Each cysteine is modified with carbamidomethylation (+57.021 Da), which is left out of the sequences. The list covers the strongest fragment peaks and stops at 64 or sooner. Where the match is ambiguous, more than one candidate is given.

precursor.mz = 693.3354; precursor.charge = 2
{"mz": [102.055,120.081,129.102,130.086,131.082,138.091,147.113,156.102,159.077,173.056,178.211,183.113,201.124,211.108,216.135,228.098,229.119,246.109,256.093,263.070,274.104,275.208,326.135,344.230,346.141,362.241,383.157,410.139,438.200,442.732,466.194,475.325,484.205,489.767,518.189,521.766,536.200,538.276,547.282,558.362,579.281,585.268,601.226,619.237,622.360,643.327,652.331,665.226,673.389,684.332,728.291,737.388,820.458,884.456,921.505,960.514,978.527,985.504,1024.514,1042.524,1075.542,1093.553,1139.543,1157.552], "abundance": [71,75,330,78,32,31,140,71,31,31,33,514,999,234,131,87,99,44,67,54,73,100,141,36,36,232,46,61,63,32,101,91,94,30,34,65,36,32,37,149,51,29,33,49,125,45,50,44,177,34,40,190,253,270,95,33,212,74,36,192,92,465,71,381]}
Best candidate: EVDGTFDM(ox)ISKK
Certainty: 0.99
Mods: oxidation on M8; Molecular formula: C59H96N14O22S; Mass error: +1.3 ppm; Backbone bonds with an ion: 10 of 11; Neutral mass: 1384.656 Da; Residues whose order the peaks leave open: E1-V2
Peak identities: {"a1": 102.055, "F immonium": 120.081, "y1-H2O": 129.102, "y1-NH3": 130.086, "GT-CO internal": 131.082, "y1": 147.113, "GT internal": 159.077, "DG internal": 173.056, "a2": 201.124, "b2-H2O": 211.108, "SK internal": 216.135, "b2": 229.119, "DGT-H2O internal": 256.093, "DM(ox) internal": 263.070, "DGT internal": 274.104, "y2": 275.208, "b3-H2O": 326.135, "y3-H2O": 344.230, "y3": 362.241, "b4-H2O": 383.157, "FDM(ox) internal": 410.139, "y7^2+": 442.732, "y4": 475.325, "b5-H2O": 484.205, "y9-CH4SO^2+": 489.767, "y9^2+": 521.766, "y10-CH4SO^2+": 547.282, "y5-CH4SO": 558.362, "y10^2+": 579.281, "y5": 622.360, "y6-CH4SO": 673.389, "p-H2O^2+": 684.332, "y6": 737.388, "y7-CH4SO": 820.458, "y7": 884.456, "y8-CH4SO": 921.505, "y9-CH4SO": 978.527, "y8": 985.504, "y9-H2O": 1024.514, "y9": 1042.524, "y10-CH4SO": 1093.553, "y10-H2O": 1139.543, "y10": 1157.552}

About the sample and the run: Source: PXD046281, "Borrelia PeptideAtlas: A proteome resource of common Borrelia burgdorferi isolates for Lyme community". Source organism: Borreliella burgdorferi. Conditions of this sample: run type: fraction series; strain: B31-5A4; extract: total proteome, high pH reversed-phase fractionation; fraction: fraction 9.